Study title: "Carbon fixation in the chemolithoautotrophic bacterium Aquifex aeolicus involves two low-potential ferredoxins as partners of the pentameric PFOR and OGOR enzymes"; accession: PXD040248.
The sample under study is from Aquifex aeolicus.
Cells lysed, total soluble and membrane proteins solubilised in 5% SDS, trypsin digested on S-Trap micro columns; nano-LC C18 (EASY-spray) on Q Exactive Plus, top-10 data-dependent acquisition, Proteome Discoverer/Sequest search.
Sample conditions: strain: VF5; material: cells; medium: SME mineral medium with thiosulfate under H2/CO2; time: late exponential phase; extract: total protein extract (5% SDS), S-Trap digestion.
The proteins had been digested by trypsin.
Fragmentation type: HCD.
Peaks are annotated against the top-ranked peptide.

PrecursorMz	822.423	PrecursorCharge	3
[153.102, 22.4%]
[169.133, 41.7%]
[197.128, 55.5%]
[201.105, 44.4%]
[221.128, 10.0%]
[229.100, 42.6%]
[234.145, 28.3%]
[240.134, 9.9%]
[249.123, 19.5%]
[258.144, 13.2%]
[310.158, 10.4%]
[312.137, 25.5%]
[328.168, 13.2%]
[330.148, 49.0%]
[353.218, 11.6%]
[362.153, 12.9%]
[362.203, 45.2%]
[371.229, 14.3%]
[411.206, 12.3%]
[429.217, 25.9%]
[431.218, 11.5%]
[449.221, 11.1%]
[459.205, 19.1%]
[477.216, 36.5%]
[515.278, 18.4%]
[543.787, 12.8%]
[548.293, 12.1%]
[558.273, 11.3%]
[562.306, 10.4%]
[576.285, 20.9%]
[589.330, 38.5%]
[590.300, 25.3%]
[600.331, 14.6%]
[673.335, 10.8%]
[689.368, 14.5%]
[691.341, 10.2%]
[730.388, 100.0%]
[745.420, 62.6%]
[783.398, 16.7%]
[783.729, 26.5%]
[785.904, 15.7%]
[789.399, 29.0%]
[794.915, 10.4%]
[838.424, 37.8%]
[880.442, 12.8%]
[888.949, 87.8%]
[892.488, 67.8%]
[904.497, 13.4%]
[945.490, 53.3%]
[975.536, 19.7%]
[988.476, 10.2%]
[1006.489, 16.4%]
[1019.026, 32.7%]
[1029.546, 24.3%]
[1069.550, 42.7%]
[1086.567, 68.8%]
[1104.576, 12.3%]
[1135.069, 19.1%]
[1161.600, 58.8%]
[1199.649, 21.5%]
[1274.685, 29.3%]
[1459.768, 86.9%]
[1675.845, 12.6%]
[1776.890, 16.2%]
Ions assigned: 234.15: y2 +SK; 362.20: y4 +GA; 589.33: y7 +GGI; 745.42: y9 +GV; 892.49: y10 +F; 1029.55: y11 +H; 515.28: y11++; 1086.57: y12 +G; 543.79: y12++; 1199.65: y13 +L; 600.33: y13++; 1459.77: y15 +PY; 730.39: y15++; 794.92: y16++ +E; 1675.85: y17 +S; 838.42: y17++; 1776.89: y18 +T; 888.95: y18++; 945.49: y19++ +I; 1019.03: y20++ +F; 1069.55: y21++ +T; 1135.07: y22++ +M; 789.40: y23+++ +P; 197.13: b2 +VP; 328.17: b3 +M; 429.22: b4 +T; 576.29: b5 +F; 689.37: b6 +I; 1006.49: b9 +TSE; 258.14: y6-NH3++; 785.90: y16-H2O++; 310.16: b3-H2O; 411.21: b4-H2O; 558.27: b5-H2O; 988.48: b9-H2O; 169.13: a2; 548.29: a5; 201.11: int PM-CO; 221.13: int TF-CO; 229.10: int PM; 249.12: int TF; 312.14: int PMT-H2O; 330.15: int PMT; 477.22: int PMTF; 590.30: int PMTFI
Best hit: VPMTFITSEPYLGHFGVGGIGASK
Chance of being right: 0.99
Alternative assignments: -
PTMs: none; Elemental formula: C114H173N27O32S; Share of listed intensity explained: 81%; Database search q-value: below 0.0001
Probable co-eluting peptide: IGSILGEANINIAGFR, 2+, precursor 822.96. Ions: 371.23: b4; 904.50: y8; 975.54: y9; 1104.58: y10; 1161.60: y11; 1274.69: y12